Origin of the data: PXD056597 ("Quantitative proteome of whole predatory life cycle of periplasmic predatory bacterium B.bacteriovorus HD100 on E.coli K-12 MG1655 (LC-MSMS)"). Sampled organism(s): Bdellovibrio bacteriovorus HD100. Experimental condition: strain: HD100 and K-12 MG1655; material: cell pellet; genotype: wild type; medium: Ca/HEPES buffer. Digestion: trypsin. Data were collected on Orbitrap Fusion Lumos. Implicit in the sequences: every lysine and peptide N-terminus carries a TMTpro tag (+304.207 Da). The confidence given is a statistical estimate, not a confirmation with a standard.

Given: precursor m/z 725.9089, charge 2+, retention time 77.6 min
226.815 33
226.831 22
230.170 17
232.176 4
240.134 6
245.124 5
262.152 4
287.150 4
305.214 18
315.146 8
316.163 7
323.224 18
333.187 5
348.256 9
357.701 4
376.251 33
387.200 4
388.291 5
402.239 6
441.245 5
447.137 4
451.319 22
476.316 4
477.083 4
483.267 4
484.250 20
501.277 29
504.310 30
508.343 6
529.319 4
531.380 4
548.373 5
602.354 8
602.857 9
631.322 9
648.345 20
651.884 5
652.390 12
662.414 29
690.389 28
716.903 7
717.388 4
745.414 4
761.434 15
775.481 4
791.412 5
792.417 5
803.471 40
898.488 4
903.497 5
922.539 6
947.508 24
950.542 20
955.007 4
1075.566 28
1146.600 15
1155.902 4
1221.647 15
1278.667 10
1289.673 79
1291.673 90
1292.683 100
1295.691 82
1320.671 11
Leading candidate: AQWLFPAASR, 99%
Calculated monoisotopic mass: 1449.8053 Da
Bonds covered: 7 of 9
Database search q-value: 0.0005
Species: Bdellovibrio bacteriovorus
Neutral mass: 1449.803 Da
Stretches of unproven order: P6-A7, S9-R10
Matched peaks:
262.15: y2
333.19: y3
501.28: y5
648.35: y6
761.43: y7
947.51: y8
1075.57: y9
376.25: b1
504.31: b2
690.39: b3
803.47: b4
950.54: b5
245.12: y2-NH3
316.16: y3-NH3
387.20: y4-NH3
483.27: y5-H2O
484.25: y5-NH3
631.32: y6-NH3
348.26: a1
476.32: a2
775.48: a4
922.54: a5
716.90: precursor-H2O++
717.39: precursor-NH3++
240.13: int PAA
305.21: intact tag